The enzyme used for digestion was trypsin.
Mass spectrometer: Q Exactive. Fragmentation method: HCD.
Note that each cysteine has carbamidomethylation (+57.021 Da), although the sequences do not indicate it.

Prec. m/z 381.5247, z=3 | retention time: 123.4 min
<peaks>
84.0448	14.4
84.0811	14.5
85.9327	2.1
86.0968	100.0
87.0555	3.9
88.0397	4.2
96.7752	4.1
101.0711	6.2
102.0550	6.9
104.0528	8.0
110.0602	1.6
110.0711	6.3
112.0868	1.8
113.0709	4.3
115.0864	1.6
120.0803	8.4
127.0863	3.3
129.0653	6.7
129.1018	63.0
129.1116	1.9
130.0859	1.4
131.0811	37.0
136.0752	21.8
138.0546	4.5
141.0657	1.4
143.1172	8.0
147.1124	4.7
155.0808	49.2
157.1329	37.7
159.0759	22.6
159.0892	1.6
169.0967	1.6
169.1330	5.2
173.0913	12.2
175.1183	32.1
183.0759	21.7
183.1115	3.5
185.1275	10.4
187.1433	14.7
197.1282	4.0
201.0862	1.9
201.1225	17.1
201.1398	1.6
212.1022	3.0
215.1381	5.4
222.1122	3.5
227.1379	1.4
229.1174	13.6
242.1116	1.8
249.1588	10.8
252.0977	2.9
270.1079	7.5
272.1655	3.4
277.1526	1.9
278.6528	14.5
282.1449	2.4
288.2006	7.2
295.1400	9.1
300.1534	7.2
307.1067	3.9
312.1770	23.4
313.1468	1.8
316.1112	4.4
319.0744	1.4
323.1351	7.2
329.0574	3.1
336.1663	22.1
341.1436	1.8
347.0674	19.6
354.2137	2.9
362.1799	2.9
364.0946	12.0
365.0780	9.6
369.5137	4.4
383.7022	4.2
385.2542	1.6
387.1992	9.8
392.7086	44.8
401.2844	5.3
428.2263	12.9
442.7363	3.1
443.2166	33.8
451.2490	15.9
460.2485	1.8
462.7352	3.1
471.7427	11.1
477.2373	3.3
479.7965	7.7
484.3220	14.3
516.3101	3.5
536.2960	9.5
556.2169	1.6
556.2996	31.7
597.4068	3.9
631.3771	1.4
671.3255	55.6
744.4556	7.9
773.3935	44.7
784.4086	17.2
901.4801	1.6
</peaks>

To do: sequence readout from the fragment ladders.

In neutral form, the 3+ precursor at m/z 381.5247 has a mass of 1141.552 Da.

y ions: C-terminus first, starting mass water plus a proton (19.018):
y1 175.1183: +156.1005 = R
y2 312.1770: +137.0587 = H
y3 443.2166: +131.0396 = M
y4 556.2996: +113.0830 = L/I
y5 671.3255: +115.0259 = D
y6 784.4086: +113.0831 = L/I
MH+ exceeds the last y ion by 358.15, corresponding to unidentified residues

Putting the steps together: [358.15 Da]LDLMHR. This is not a full sequence. Read L as L or I.

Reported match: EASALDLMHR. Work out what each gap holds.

358.15 = EASA (calculated 358.149)
Its calculated mass is 1141.555 Da, and the precursor gives 1141.552.

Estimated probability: 0.99
Annotation:
- 175.1183: y1
- 312.1770: y2
- 443.2166: y3
- 222.1122: y3++
- 556.2996: y4
- 278.6528: y4++
- 671.3255: y5
- 336.1663: y5++
- 784.4086: y6
- 392.7086: y6++
- 428.2263: y7++
- 471.7427: y8++
- 201.0862: b2
- 383.7022: y6-H2O++
- 462.7352: y8-H2O++
- 183.0759: b2-H2O
- 270.1079: b3-H2O
- 341.1436: b4-H2O
- 102.0550: a1
- 173.0913: a2
- 131.0811: internal AS-CO
- 141.0657: internal AS-H2O
- 157.1329: internal AL-CO
- 159.0759: internal AS
- 185.1275: internal AL
- 201.1225: internal LD-CO
- 229.1174: internal LD
- 300.1534: internal ALD
- 84.0448: immonium E-H2O
- 86.0968: immonium L/I
- 88.0397: immonium D
- 104.0528: immonium M
- 110.0711: immonium H
- 112.0868: immonium R-NH3
- 129.1116: immonium R